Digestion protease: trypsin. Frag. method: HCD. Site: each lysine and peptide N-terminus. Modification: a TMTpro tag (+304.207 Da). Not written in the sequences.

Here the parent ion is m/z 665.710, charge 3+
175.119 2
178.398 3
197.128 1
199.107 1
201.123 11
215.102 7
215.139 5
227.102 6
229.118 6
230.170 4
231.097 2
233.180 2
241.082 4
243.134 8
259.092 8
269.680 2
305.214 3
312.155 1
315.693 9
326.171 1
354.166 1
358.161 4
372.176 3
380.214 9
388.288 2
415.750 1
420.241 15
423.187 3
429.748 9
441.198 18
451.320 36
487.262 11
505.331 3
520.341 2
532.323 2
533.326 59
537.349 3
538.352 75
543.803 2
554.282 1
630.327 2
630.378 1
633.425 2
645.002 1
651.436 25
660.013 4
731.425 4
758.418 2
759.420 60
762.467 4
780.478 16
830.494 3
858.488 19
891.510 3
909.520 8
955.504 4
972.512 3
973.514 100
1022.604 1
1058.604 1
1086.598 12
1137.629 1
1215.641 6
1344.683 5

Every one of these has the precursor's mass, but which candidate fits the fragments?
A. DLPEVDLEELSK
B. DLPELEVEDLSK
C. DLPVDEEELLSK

Candidate A. Match counts for b and y ions: 17 for A, 9 for B and 10 for C.

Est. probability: 99%
Fragment matches: 973.514 [b6] | 538.352 [y2] | 759.420 [b4] | 533.326 [b2] | 451.320 [y1] | 651.436 [y3] | 858.488 [b5] | 441.198 [internal PEVD] | 780.478 [y4] | 420.241 [b1] | 1086.598 [b7] | 201.123 [internal LS] | 243.134 [internal LE] | 909.520 [y5] | 259.092 [internal EE] | 215.102 [internal VD] | 229.118 [internal EV] | 1215.641 [b8] | 227.102 [internal PE] | 215.139 [internal LE-CO] | 1344.683 [b9] | 241.082 [internal EE-H2O] | 955.504 [b6-H2O] | 358.161 [internal DLE] | 762.467 [y4-H2O] | 731.425 [a4] | 505.331 [a2] | 830.494 [a5] | 305.214 [cleaved tag] | 372.176 [internal LEE] | 891.510 [y5-H2O] | 520.341 [y2-H2O] | 269.680 [y2 2+] | 231.097 [internal EE-CO] | 633.425 [y3-H2O] | 1022.604 [y6] | 1137.629 [y7] | 630.378 [b3] | 326.171 [internal PEV] | 554.282 [internal PEVDL] | 1058.604 [a7] | 354.166 [internal LEE-H2O] | 199.107 [internal PE-CO]